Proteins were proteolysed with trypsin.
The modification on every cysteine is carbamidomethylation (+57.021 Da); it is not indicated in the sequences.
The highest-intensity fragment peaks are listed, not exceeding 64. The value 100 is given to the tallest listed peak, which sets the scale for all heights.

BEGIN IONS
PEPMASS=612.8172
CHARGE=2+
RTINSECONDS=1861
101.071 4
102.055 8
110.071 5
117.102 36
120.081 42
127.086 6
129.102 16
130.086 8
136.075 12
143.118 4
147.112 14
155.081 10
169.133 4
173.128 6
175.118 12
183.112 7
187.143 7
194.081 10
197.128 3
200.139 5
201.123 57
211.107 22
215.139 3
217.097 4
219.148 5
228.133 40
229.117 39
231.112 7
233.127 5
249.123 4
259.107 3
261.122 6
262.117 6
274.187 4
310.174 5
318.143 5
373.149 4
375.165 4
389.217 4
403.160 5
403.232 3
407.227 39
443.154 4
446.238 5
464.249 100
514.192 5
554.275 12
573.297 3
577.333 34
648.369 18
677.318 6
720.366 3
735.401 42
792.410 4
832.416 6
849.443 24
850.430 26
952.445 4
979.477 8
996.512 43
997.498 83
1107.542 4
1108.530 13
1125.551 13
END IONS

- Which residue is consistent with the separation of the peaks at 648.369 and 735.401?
  The gap amounts to 87.032; the matching residue is serine (S) at residue mass 87.032.

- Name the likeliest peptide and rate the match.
  VEFNSALGPYK (99%)

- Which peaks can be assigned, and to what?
  147.112 y1, 310.174 y2, 407.227 y3, 464.249 y4, 577.333 y5, 648.369 y6, 735.401 y7, 849.443 y8, 996.512 y9, 1125.551 y10, 229.117 b2, 129.102 y1-H2O, 130.086 y1-NH3, 389.217 y3-H2O, 446.238 y4-H2O, 832.416 y8-NH3, 979.477 y9-NH3, 1107.542 y10-H2O, 1108.530 y10-NH3, 554.275 y10-H2O(2+), 211.107 b2-H2O, 201.123 a2, 127.086 internal GP-CO, 155.081 internal GP, 233.127 internal PY-CO, 261.122 internal PY, 262.117 internal FN, 318.143 internal GPY, 102.055 imm E, 120.081 imm F, 136.075 imm Y

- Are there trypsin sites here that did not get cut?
  None present.

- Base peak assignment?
  Identity of m/z 464.249: y4 - the last 4 residues (GPYK), charge 1+.

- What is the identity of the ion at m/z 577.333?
  m/z 577.333 represents y5, namely the last 5 residues (LGPYK), charge 1+.